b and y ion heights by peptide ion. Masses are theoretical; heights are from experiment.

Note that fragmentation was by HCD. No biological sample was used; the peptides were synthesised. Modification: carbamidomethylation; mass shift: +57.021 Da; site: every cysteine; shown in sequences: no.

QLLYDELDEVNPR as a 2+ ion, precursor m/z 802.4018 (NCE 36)
175.119:0.160 "y1"
242.150:0.670 "b2"
272.172:0.620 "y2"
355.234:0.570 "b3"
386.215:0.260 "y3"
485.283:0.440 "y4"
614.326:1.000 "y5"
729.353:0.620 "y6"
842.437:0.600 "y7"
971.479:0.770 "y8"
1086.506:0.950 "y9"
1249.570:0.940 "y10"
1362.654:0.600 "y11"
1475.738:0.040 "y12"

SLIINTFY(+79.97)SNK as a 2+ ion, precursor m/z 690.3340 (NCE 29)
147.113:0.180 "y1"
201.123:0.710 "b2"
314.207:0.620 "b3"
348.188:0.050 "y3"
591.217:0.270 "y4"
738.286:0.230 "y5"
839.333:0.300 "y6"
953.376:1.000 "y7"
1066.460:0.860 "y8"
1179.545:0.210 "y9"

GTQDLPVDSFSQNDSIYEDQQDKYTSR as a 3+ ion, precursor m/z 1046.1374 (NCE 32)
159.076:0.110 "b2"
175.119:0.110 "y1"
262.151:0.130 "y2"
287.135:0.110 "b3"
363.199:0.250 "y3"
402.162:0.670 "b4"
513.254:0.020 "y8(2+)"
515.246:0.320 "b5"
526.262:0.320 "y4"
570.768:0.030 "y9(2+)"
612.299:0.020 "b6"
635.289:0.030 "y10(2+)"
654.357:0.410 "y5"
711.367:0.010 "b7"
716.821:0.070 "y11(2+)"
769.384:0.160 "y6"
773.363:0.030 "y12(2+)"
816.879:0.080 "y13(2+)"
874.392:0.040 "y14(2+)"
897.442:0.110 "y7"
913.426:0.010 "b9"
931.414:0.080 "y15(2+)"
995.443:0.040 "y16(2+)"
1025.501:0.320 "y8"
1038.959:0.180 "y17(2+)"
1112.493:0.080 "y18(2+)"
1140.528:0.200 "y9"
1147.527:0.080 "b11"
1156.009:0.210 "y19(2+)"
1213.523:0.210 "y20(2+)"
1263.057:0.080 "y21(2+)"
1269.571:0.180 "y10"
1311.583:1.000 "y22(2+)"
1368.125:0.050 "y23(2+)"
1425.639:0.030 "y24(2+)"
1432.634:0.310 "y11"
1481.647:0.020 "b26(2+)"
1545.718:0.060 "y12"
1632.750:0.130 "y13"
1747.777:0.050 "y14"
1989.878:0.010 "y16"

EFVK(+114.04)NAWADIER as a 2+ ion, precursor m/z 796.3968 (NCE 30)
175.119:0.150 "y1"
277.118:0.350 "b2"
304.162:0.120 "y2"
376.187:0.040 "b3"
417.246:0.240 "y3"
532.273:0.220 "y4"
603.310:0.440 "y5"
608.807:0.230 "y9(2+)"
618.325:0.050 "b4"
658.341:0.170 "y10(2+)"
731.875:0.020 "y11(2+)"
732.367:0.040 "b5"
789.389:0.670 "y6"
803.405:0.040 "b6"
860.426:0.540 "y7"
974.469:1.000 "y8"
989.484:0.020 "b7"
1060.521:0.010 "b8"
1216.607:0.340 "y9"
1315.675:0.090 "y10"

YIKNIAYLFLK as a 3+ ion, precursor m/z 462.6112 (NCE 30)
147.113:0.250 "y1"
260.197:0.330 "y2"
260.678:0.010 "y4(2+)"
277.155:0.490 "b2"
316.692:0.010 "b5(2+)"
342.210:0.040 "y5(2+)"
352.211:0.030 "b6(2+)"
405.250:0.040 "b3"
407.265:0.520 "y3"
519.293:0.370 "b4"
520.349:0.400 "y4"
555.340:0.130 "y9(2+)"
611.882:0.030 "y10(2+)"
632.377:0.340 "b5"
683.413:1.000 "y5"
703.414:0.140 "b6"
754.450:0.250 "y6"
866.477:0.050 "b7"
867.534:0.050 "y7"
981.577:0.110 "y8"

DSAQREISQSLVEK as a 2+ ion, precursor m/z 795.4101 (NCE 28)
147.113:0.410 "y1"
203.066:0.030 "b2"
276.155:0.720 "y2"
375.224:0.440 "y3"
400.698:0.020 "b7(2+)"
402.162:0.060 "b4"
444.215:0.020 "b8(2+)"
488.308:0.100 "y4"
508.244:0.070 "b9(2+)"
551.760:0.440 "b10(2+)"
558.263:0.060 "b5"
575.340:0.170 "y5"
608.302:0.090 "b11(2+)"
657.836:0.080 "b12(2+)"
658.862:0.040 "y11(2+)"
687.306:0.070 "b6"
694.381:0.050 "y12(2+)"
703.398:0.030 "y6"
722.357:0.040 "b13(2+)"
737.897:1.000 "y13(2+)"
790.430:0.160 "y7"
800.390:0.300 "b7"
887.422:0.090 "b8"
903.515:0.060 "y8"
1015.480:0.170 "b9"
1032.557:0.040 "y9"
1102.512:0.230 "b10"
1215.596:0.380 "b11"
1314.665:0.350 "b12"
1443.707:0.100 "b13"

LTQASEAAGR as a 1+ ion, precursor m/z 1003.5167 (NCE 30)
175.119:0.450 "y1"
232.140:0.140 "y2"
303.178:0.170 "y3"
343.198:0.210 "b3"
374.215:1.000 "y4"
414.235:0.220 "b4"
590.289:0.090 "y6"
661.326:0.120 "y7"
701.346:0.290 "b7"
772.384:0.200 "b8"